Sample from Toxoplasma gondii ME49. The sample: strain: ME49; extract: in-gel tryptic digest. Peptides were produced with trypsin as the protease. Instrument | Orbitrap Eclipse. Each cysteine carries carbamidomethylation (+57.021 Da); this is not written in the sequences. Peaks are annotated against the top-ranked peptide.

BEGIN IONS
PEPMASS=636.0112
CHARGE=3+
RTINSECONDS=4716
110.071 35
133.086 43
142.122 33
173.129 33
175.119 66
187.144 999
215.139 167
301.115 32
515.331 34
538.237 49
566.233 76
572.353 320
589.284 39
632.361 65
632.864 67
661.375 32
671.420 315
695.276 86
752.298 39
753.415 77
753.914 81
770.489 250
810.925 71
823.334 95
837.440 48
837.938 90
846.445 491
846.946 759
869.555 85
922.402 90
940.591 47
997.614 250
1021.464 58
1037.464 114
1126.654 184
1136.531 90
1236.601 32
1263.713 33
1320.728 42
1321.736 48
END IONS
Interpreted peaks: [(175.119, "y(1) +R"), (515.331, "y(4) +NLL"), (572.353, "y(5) +G"), (671.420, "y(6) +V"), (770.489, "y(7) +V"), (869.555, "y(8) +V"), (940.591, "y(9) +A"), (997.614, "y(10) +G"), (1126.654, "y(11) +E"), (1263.713, "y(12) +H"), (632.361, "y(12)^2"), (1320.728, "y(13) +G"), (753.415, "y(15)^2 +NA"), (810.925, "y(16)^2 +D"), (846.445, "y(17)^2 +A"), (215.139, "b(2) +TI"), (1037.464, "b(11)"), (1136.531, "b(12) +V"), (837.440, "y(17)-H2O^2"), (837.938, "y(17)-NH3^2"), (187.144, "a(2)"), (301.115, "internal ADN"), (110.071, "H immonium"), (632.864, "y(12)^2 13C"), (753.914, "y(15)^2 13C"), (846.946, "y(17)^2 13C"), (1321.736, "y(13) 13C")]
Assignment: TIADNAGHEGAVVVGNLLR
ID confidence: near certain
Mods: none; Mass error: +2.6 ppm; Intensity explained: 87%; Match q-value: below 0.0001; Source protein: Heat shock protein HSP60 (HSP60, A0A125YNH2); Location: 477-495